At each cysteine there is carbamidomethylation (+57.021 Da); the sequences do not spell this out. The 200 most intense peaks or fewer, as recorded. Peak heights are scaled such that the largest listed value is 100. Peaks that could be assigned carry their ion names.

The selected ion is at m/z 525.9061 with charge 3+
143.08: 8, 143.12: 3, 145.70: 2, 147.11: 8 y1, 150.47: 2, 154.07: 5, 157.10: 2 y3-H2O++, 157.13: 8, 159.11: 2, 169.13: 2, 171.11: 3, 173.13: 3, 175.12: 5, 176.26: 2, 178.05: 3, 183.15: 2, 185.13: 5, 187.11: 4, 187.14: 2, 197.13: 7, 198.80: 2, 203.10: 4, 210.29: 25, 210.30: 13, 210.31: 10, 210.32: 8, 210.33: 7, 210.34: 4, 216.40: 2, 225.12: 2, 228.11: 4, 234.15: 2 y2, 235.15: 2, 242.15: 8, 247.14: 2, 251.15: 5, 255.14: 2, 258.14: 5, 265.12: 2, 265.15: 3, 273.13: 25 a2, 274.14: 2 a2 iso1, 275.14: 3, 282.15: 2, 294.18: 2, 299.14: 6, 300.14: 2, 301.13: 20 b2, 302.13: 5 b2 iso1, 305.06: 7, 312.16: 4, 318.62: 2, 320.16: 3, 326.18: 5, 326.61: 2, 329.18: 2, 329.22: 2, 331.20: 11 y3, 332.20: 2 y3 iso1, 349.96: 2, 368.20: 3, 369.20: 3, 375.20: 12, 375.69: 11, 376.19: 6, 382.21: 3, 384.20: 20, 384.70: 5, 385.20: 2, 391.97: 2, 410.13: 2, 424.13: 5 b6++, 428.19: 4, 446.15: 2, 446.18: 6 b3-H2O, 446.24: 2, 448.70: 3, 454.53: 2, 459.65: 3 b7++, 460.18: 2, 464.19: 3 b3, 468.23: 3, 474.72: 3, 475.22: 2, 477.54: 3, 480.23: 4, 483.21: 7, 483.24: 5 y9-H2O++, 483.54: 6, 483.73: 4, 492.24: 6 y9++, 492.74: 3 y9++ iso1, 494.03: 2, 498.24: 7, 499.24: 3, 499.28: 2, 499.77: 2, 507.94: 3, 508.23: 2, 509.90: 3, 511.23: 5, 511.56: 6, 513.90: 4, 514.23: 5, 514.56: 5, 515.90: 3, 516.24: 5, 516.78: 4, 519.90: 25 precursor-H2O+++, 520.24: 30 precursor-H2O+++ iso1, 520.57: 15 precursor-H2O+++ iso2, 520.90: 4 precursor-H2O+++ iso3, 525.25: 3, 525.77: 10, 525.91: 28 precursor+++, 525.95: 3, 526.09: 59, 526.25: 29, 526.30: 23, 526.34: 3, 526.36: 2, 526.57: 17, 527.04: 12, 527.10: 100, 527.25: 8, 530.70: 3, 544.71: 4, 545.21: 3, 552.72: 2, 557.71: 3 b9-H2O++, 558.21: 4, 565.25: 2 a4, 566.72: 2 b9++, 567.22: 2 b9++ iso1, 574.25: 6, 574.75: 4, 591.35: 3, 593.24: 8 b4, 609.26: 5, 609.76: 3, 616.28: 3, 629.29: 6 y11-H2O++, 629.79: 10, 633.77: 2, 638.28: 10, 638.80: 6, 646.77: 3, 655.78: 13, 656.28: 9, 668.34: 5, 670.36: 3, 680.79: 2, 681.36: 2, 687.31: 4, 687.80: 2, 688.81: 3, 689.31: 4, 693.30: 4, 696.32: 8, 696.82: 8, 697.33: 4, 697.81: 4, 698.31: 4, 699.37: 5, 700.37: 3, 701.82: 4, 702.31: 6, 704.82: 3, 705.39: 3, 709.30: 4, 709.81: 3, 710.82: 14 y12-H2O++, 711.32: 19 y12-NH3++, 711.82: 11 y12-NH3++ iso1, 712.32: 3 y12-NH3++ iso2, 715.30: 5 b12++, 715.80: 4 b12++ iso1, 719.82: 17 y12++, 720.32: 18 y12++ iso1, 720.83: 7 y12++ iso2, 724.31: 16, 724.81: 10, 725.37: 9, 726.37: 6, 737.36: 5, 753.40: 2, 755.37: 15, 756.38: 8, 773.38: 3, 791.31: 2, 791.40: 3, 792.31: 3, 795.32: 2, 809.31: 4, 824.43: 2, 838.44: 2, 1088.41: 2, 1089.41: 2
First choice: HYYESEALTIPSK with a calcium ion in place of two protons (+37.947 Da); the site is not settled
Certainty: 90%

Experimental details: The sample derives from Mus musculus. Recorded for this sample: material: cerebrospinal fluid. The peptides result from digestion with trypsin. Acquisition: HCD on Q Exactive HF.